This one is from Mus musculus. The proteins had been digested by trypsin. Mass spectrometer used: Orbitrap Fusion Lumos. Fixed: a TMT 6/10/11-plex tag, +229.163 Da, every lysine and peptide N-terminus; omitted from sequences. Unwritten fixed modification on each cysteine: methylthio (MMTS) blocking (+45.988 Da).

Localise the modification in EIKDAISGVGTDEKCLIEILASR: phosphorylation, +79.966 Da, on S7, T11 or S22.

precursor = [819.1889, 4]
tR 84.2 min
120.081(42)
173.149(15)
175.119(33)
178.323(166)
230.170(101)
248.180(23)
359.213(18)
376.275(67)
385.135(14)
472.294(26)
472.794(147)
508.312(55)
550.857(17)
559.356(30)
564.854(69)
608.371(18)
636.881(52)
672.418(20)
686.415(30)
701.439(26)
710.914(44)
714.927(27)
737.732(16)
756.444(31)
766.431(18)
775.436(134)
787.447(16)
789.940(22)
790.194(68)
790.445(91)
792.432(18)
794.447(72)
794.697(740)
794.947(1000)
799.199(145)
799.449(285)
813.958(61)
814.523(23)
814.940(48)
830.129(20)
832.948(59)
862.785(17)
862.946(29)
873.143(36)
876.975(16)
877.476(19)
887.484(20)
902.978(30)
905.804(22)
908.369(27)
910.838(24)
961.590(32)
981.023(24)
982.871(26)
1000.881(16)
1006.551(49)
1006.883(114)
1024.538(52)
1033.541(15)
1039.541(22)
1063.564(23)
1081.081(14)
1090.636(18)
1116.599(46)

With the modification at T11, the peptide reads EIKDAISGVGT(+79.97)DEKCLIEILASR. b8++ at 636.881, b9++ at 686.415 and b10++ at 714.927: consistent with T11, not with S7. The evidence from y10++ at 710.914, y11++ at 775.436 and y12++ at 832.948 fits T11 and not S22.

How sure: very strong
Interpreted peaks: 175.119 y1, 230.170 cleaved tag, 359.213 b1, 472.294 b2, 472.794 b4++, 508.312 b5++, 559.356 y5, 564.854 b6++, 608.371 b7++, 636.881 b8++, 686.415 b9++, 710.914 y10++, 714.927 b10++, 737.732 b14+++, 756.444 b11-H3PO4++, 766.431 y11-H2O++, 775.436 y11++, 794.697 prec-H3PO4++++, 794.947 prec-H3PO4++++ isotope, 813.958 b12-H3PO4++, 814.940 prec-NH3++++, 832.948 y12++, 862.785 b17+++, 862.946 b12++, 902.978 y14-H3PO4++, 905.804 b18+++, 981.023 y16-H3PO4++, 1024.538 y17-H3PO4++, 1063.564 y9, 1081.081 y18-H3PO4++, 1116.599 y19-H3PO4++